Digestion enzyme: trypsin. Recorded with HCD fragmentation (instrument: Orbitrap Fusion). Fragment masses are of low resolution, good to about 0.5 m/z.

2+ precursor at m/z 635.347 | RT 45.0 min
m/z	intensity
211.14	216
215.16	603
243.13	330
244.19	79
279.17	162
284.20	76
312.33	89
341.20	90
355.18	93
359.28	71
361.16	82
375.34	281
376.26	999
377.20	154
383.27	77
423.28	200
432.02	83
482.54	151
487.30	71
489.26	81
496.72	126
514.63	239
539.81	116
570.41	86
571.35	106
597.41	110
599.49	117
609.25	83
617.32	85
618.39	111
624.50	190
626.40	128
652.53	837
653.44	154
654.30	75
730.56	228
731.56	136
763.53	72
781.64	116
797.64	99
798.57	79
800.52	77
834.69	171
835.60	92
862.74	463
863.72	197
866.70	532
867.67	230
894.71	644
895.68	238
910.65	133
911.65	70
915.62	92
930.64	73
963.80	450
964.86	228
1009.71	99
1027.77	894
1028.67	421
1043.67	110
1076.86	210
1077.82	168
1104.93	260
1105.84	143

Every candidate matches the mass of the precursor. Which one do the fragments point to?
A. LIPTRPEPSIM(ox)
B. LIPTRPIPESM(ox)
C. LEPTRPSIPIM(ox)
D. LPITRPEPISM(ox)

C. b and y ions matched to peaks: 5 for A, 3 for B, 12 for C and 3 for D.

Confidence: 0.99
Explained peaks: 215.16 = a(2); 243.13 = b(2); 279.17 = y(2); 312.33 = a(3); 359.28 = y(3)-NH3; 376.26 = y(3); 377.20 = y(3) iso1; 423.28 = b(4)-H2O; 489.26 = y(4); 514.63 = y(9)++; 597.41 = b(5); 626.40 = parent-H2O++; 763.53 = b(7)-H2O; 781.64 = b(7); 894.71 = b(8); 895.68 = b(8) iso1; 930.64 = y(8); 1009.71 = y(9)-H2O; 1027.77 = y(9); 1028.67 = y(9) iso1; 1104.93 = b(10); 1105.84 = b(10) iso1